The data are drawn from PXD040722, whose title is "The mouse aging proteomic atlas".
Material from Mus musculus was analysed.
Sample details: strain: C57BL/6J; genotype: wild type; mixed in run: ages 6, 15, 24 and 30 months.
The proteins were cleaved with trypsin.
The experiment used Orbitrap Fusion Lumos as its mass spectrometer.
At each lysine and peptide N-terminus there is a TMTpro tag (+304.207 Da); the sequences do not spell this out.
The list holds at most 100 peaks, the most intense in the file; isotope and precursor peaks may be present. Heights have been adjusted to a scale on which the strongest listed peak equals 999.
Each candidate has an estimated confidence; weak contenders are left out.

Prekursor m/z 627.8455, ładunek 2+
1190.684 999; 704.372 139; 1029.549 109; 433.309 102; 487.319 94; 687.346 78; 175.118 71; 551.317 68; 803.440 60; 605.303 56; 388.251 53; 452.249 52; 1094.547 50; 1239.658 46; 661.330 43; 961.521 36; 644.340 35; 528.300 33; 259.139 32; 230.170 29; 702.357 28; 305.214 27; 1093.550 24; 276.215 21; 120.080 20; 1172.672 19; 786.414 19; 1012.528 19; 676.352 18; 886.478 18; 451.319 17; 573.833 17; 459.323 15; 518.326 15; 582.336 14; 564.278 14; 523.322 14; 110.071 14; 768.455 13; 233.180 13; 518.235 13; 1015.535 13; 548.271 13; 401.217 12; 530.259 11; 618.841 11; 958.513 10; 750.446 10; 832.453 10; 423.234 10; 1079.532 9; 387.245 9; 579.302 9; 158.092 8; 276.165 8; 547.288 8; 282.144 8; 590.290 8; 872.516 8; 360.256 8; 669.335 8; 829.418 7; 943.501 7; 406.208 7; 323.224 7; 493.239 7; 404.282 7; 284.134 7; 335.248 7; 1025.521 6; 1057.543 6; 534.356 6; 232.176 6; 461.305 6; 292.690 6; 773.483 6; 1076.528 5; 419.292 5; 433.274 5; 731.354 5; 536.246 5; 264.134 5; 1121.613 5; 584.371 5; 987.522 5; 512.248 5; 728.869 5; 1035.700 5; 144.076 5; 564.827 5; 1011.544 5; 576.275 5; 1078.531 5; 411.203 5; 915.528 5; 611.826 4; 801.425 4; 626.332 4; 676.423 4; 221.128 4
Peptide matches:
* M(+15.99)VPPSFTR	90%
PTMs: oxidation on M1
Theoretical neutral mass: 1253.6763 Da
Matched intensity: 28%
Backbone bonds with an ion: 5 of 7
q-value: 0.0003
Organism: Mus musculus
Precursor neutral mass: 1253.676 Da
Ion assignments:
ion	m/z
y1 +R	175.118
y2 +T	276.165
y3 +F	423.234
y6 +PPS	704.372
y7 +V	803.440
b1 +M(+15.99)	452.249
b2 +V	551.317
b5 +PPS	832.453
y1-NH3	158.092
y2-NH3	259.139
y3-NH3	406.208
y4-NH3	493.239
y5-NH3	590.290
y6-NH3	687.346
y7-NH3	786.414
b2-CH4SO	487.319
b3-CH4SO	584.371
b5-CH4SO	768.455
b6-CH4SO	915.528
b6-H2O	961.521
a2	523.322
prec-H2O++	618.841
internal PPS-H2O	264.134
internal PPS	282.144
internal PPSFT	530.259
imm. F	120.080
tag ion	305.214